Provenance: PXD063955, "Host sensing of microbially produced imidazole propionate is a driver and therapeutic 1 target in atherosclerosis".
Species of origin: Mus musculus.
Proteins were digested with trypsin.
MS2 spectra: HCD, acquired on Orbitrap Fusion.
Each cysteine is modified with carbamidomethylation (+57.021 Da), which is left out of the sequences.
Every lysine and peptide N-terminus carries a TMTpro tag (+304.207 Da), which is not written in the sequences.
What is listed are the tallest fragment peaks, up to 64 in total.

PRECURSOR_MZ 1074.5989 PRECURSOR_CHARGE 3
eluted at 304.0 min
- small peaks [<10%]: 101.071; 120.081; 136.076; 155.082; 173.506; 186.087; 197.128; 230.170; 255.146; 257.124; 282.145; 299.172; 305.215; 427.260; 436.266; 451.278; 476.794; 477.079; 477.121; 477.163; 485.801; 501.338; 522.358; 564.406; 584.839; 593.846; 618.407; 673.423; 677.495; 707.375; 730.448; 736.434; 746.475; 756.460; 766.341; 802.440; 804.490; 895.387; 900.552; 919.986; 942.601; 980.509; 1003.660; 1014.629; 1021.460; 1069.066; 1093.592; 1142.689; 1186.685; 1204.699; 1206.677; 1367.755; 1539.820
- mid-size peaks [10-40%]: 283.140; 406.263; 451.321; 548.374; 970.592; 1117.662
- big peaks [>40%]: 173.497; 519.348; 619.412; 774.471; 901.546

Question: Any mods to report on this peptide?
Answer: No, none to report.

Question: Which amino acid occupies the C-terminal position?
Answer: Lysine, written K.

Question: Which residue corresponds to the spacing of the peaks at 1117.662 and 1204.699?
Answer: The interval measures 87.037 and matches serine (S), residue mass 87.032.

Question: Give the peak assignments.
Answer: {"y1 +K": 451.321, "y2 +A": 522.358, "y3 +P": 619.412, "y5 +GQ": 804.490, "y6 +P": 901.546, "y6++": 451.278, "y7 +L": 1014.629, "y9 +GA": 1142.689, "b1 +T": 406.263, "b2 +L": 519.348, "b4 +PG": 673.423, "b5 +T": 774.471, "b7 +PV": 970.592, "b8 +F": 1117.662, "b9 +S": 1204.699, "b10 +Y": 1367.755, "y4-NH3": 730.448, "b2-H2O": 501.338, "b5-H2O": 756.460, "b9-H2O": 1186.685, "a5": 746.475, "a7": 942.601, "internal PG": 155.082, "internal QG": 186.087, "internal PV": 197.128, "internal QGA": 257.124, "internal PGQ": 283.140, "internal GLQ": 299.172, "imm Q": 101.071, "imm F": 120.081, "imm Y": 136.076, "intact tag": 305.215}

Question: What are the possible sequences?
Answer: TLPGTPVFSYGDELGLQGALPGQPAK
Confidence: firm, 99%

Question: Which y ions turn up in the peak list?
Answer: y1, y2, y3, y5, y6, y7 and y9.